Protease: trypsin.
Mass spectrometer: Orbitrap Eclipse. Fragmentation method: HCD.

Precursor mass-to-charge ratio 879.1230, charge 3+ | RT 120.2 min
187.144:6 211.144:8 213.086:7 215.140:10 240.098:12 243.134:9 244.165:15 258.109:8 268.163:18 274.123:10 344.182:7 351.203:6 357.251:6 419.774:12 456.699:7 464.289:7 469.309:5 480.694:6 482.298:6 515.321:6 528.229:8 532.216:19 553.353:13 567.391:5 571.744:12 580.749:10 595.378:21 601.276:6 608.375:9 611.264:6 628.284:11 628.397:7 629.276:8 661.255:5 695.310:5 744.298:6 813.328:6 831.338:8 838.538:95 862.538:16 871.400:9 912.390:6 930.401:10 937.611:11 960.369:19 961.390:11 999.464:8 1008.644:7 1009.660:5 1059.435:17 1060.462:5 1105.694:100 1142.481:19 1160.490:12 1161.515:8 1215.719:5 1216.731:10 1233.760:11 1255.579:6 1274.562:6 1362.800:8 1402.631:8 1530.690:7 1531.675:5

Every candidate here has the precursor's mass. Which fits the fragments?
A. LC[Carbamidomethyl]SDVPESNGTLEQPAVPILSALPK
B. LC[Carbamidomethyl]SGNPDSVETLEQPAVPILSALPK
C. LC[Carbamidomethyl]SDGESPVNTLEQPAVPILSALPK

Answer B: LC[Carbamidomethyl]SGNPDSVETLEQPAVPILSALPK. Matched fragment ions of the b and y series: 18 for A, 23 for B and 18 for C.

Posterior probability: 99%
Fragment assignments: 244.165 is y2, 357.251 is y3, 515.321 is y5, 628.397 is y6, 838.538 is y8, 419.774 is y8^2, 937.611 is y9, 469.309 is y9^2, 1008.644 is y10, 1105.694 is y11, 553.353 is y11^2, 1233.760 is y12, 1362.800 is y13, 274.123 is b2, 532.216 is b5, 629.276 is b6, 744.298 is b7, 831.338 is b8, 930.401 is b9, 1059.435 is b10, 1160.490 is b11, 1402.631 is b13, 1530.690 is b14, 1216.731 is y12-NH3, 608.375 is y12-H2O^2, 611.264 is b6-H2O, 813.328 is b8-H2O, 912.390 is b9-H2O, 1142.481 is b11-H2O, 1255.579 is b12-H2O, 601.276 is a6, 187.144 is int. TL-CO, 211.144 is int. PI, 213.086 is int. PD, 215.140 is int. TL, 240.098 is int. EQ-H2O, 243.134 is int. LE, 258.109 is int. EQ, 268.163 is int. PAV, 344.182 is int. ETL, 482.298 is int. PILSA, 528.229 is int. PDSVE, 595.378 is int. PILSAL